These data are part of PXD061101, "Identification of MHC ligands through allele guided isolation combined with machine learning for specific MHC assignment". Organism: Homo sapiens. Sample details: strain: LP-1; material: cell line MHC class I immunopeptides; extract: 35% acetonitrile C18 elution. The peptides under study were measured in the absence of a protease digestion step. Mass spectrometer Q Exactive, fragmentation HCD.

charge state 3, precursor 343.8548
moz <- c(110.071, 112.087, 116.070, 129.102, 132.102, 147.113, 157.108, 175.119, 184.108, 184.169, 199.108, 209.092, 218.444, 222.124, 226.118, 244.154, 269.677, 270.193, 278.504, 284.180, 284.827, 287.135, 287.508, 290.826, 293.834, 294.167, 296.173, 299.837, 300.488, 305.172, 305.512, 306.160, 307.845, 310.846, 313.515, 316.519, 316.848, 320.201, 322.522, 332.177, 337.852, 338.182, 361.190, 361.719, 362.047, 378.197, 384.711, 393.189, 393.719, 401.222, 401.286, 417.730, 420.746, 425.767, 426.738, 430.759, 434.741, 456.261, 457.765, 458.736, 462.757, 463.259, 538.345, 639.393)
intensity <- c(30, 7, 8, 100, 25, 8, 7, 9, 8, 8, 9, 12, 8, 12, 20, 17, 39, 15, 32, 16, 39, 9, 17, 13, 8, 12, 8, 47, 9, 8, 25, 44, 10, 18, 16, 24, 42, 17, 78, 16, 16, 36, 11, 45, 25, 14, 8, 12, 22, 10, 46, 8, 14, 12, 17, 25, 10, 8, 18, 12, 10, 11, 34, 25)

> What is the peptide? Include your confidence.
DKM(+15.99)THRIL [99%]

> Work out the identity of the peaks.
132.102: y1, 401.286: y3, 538.345: y4, 269.677: y4++, 639.393: y5, 320.201: y5++, 393.719: y6++, 457.765: y7++, 305.512: y7+++, 393.189: b6++, 361.719: y6-CH4SO++, 384.711: y6-H2O++, 425.767: y7-CH4SO++, 226.118: b2-H2O, 322.522: parent-CH4SO+++, 337.852: parent-H2O+++, 338.182: parent-NH3+++, 110.071: imm(H), 112.087: imm(R-NH3)